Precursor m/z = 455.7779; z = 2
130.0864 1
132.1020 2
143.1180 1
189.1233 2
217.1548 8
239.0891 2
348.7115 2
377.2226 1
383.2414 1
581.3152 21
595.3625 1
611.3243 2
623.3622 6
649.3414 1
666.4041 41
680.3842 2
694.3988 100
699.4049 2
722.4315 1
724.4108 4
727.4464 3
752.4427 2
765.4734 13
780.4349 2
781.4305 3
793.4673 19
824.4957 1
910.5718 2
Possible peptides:
1. APRGAAGLVV (prob. 0.90)
Modified residues: none
Backbone bonds with an ion: 3 of 9
Protein match: B-cell lymphoma 3 protein (BCL3, P20749)
Precursor neutral mass: 909.541 Da
Order not fixed by the main ion series: A1-G7
Fragment matches:
217.1548: y2
581.3152: b7
666.4041: a8
694.3988: b8
765.4734: a9
793.4673: b9

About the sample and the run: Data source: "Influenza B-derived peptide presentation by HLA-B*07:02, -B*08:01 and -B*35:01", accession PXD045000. The material is from Homo sapiens. Sample conditions: strain: C1R.B*07:02; material: B-lymphoblastoid cells; genotype: transfected with HLA-B*07:02; treatment: uninfected; extract: HLA class I peptides immunopurified with W6/32 antibody; fraction: pool 5. Enzyme: none (no digestion step). Acquired on Q Exactive.